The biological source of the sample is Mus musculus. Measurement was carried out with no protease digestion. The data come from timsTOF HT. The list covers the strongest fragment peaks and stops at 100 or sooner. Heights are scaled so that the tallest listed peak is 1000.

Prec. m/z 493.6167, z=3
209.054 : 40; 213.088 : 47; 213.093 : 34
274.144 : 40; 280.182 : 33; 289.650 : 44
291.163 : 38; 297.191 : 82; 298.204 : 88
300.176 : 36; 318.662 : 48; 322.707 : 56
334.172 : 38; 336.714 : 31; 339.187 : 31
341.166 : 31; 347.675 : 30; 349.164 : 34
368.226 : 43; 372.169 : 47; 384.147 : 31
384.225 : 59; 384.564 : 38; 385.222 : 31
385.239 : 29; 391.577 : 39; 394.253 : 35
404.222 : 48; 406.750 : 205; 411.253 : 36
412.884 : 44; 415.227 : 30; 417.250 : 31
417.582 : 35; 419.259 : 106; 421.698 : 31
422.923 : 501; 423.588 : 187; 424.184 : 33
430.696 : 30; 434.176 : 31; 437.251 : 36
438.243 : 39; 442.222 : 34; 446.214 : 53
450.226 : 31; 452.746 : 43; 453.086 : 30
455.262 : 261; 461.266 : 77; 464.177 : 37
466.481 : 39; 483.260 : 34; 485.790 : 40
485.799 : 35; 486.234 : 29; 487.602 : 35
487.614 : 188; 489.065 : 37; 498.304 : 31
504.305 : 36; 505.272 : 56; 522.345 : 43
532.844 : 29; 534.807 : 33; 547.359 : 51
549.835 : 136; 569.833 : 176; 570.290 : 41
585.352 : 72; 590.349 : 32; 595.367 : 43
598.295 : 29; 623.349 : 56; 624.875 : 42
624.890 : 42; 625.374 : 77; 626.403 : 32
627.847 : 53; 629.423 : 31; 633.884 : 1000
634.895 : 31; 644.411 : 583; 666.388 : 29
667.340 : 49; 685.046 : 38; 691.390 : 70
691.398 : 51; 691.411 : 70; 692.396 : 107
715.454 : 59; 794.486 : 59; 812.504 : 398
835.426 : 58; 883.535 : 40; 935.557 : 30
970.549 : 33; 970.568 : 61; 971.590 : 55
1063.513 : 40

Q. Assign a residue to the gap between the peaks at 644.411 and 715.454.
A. With a residue mass of 71.037, alanine (A) matches the gap of 71.043.

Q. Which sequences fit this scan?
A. PDPAKSAPAPKKGSK
Reliability: 0.99
Alternatives: -

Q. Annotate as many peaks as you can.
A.
| m/z | ion |
|---|---|
| 213.088 | b2 |
| 274.144 | y3-NH3 |
| 289.650 | b6-H2O(2+) |
| 291.163 | y3 |
| 297.191 | PAK internal |
| 322.707 | y6(2+) |
| 334.172 | b7(2+) |
| 384.225 | PAKS internal |
| 406.750 | y8(2+) |
| 419.259 | y4 |
| 422.923 | y13(3+) |
| 455.262 | PAKSA internal |
| 461.266 | y14(3+) |
| 485.790 | y10(2+) |
| 487.614 | precursor-H2O(3+) |
| 498.304 | PKKGS internal |
| 547.359 | y5 |
| 549.835 | y11(2+) |
| 585.352 | y12(2+) |
| 623.349 | b13(2+) |
| 624.875 | y13-H2O(2+) |
| 625.374 | y13-NH3(2+) |
| 626.403 | y6-H2O |
| 633.884 | y13(2+) |
| 644.411 | y6 |
| 667.340 | b7 |
| 691.390 | y14(2+) |
| 715.454 | y7 |
| 794.486 | y8-H2O |
| 812.504 | y8 |
| 835.426 | b9 |
| 883.535 | y9 |
| 970.568 | y10 |